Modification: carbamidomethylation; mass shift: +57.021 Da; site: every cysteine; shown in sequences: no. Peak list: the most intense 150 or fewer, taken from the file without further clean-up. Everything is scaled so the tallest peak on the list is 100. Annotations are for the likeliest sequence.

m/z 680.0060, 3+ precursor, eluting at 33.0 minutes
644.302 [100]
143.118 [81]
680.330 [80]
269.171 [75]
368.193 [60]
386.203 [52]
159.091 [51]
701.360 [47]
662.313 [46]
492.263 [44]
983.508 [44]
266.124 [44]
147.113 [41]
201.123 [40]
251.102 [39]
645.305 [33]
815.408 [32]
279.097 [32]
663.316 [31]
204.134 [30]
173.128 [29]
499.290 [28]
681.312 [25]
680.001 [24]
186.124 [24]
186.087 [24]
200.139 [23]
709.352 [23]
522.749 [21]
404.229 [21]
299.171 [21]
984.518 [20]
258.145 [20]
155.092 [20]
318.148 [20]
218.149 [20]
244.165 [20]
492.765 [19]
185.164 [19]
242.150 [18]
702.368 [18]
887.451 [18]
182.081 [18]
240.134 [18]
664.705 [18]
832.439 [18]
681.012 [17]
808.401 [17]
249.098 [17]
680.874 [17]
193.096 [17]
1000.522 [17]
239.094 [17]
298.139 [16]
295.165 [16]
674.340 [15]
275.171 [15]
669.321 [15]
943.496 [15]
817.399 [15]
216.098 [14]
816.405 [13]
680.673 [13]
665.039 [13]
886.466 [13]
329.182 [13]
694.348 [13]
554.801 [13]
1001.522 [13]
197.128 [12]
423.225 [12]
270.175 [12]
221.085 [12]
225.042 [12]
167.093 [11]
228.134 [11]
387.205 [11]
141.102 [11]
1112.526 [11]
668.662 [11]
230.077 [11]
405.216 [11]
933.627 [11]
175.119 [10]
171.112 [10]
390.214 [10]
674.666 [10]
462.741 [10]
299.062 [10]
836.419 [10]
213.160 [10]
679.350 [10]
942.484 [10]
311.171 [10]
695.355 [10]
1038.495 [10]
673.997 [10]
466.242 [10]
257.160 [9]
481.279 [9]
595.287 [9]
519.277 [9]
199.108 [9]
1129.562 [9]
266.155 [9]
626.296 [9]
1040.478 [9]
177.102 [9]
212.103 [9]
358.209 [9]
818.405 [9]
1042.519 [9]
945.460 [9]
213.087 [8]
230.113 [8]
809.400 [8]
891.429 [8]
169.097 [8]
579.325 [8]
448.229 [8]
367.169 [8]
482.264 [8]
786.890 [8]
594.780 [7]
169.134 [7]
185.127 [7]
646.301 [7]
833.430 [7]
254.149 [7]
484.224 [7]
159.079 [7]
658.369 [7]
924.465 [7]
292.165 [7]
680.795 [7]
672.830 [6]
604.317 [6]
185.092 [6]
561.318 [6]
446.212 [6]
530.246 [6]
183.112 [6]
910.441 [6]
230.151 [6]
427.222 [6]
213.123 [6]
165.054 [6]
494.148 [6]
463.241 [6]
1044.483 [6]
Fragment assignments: 147.113 (y1); 159.091 (imm. W); 200.139 (y2-H2O); 201.123 (y2-NH3); 218.149 (y2); 249.098 (b2-NH3); 266.124 (b2); 298.139 (internal PAE); 311.171 (internal QTV-H2O); 329.182 (internal QTV); 367.169 (b3); 404.229 (y3); 448.229 (b4-H2O); 466.242 (b4); 561.318 (b5-H2O); 579.325 (b5); 669.321 (b12 2+); 672.830 (y12 2+); 673.997 (precursor-H2O 3+); 680.001 (precursor 3+); 694.348 (b6); 695.355 (b6 isotope); 701.360 (y6); 702.368 (y6 isotope); 786.890 (y14 2+); 808.401 (b7); 809.400 (b7 isotope); 815.408 (y7); 816.405 (y7 isotope); 836.419 (y15 2+); 891.429 (b8-H2O); 943.496 (y8); 1000.522 (y9); 1001.522 (y9 isotope); 1038.495 (b9); 1112.526 (y10-NH3); 1129.562 (y10)
Suggested sequence: HQTVLDNTEGKNPAEWAK, 99%
Modified residues: none; Chemical formula: C88H136N26O30; Monoisotopic mass: 2036.9916 Da; Share of listed intensity explained: 25%; Bond coverage: 14 of 17; Precursor neutral mass: 2036.996 Da; Order not fixed by the main ion series: H1-Q2, P13-E15

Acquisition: Enzyme: trypsin. Fragmentation by HCD.